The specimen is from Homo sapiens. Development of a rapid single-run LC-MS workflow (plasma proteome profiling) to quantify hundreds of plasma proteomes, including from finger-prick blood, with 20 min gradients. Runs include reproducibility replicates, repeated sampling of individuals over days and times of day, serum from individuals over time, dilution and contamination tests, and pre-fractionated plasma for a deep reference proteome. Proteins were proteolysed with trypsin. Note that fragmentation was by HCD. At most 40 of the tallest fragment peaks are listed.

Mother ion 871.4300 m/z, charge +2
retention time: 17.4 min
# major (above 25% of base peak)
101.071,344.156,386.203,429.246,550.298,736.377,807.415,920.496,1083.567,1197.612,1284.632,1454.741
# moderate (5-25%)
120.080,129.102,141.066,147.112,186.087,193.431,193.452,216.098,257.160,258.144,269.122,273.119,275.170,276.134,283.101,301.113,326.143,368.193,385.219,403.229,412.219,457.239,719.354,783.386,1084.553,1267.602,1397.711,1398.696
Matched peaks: {"1284.632": "y10", "550.298": "y4", "736.377": "y5", "101.071": "imm(Q)", "807.415": "y6", "344.156": "b4", "920.496": "y7", "1454.741": "y12", "386.203": "y3-NH3", "1197.612": "y9", "429.246": "a5", "1083.567": "y8", "275.170": "y2", "403.229": "y3", "385.219": "y3-H2O", "147.112": "y1", "258.144": "y2-NH3", "216.098": "SQ internal", "273.119": "SQG internal", "186.087": "QG internal", "129.102": "y1-H2O", "1267.602": "y10-NH3", "457.239": "b5", "141.066": "b2-H2O", "120.080": "imm(F)", "257.160": "y2-H2O", "719.354": "y5-NH3", "1397.711": "y11", "276.134": "FQ internal", "269.122": "b3-H2O", "783.386": "y13-NH3^2", "326.143": "b4-H2O"}
Rank 1: ASQGISNYLAWFQQK with an M+1 precursor
P(correct): 0.90
Protein match: Immunoglobulin kappa variable 1-16 (IGKV1-16, P04430)
Neutral mass: 1740.845 Da (M+1 peak)
Order not shown by the fragments: A1-Q3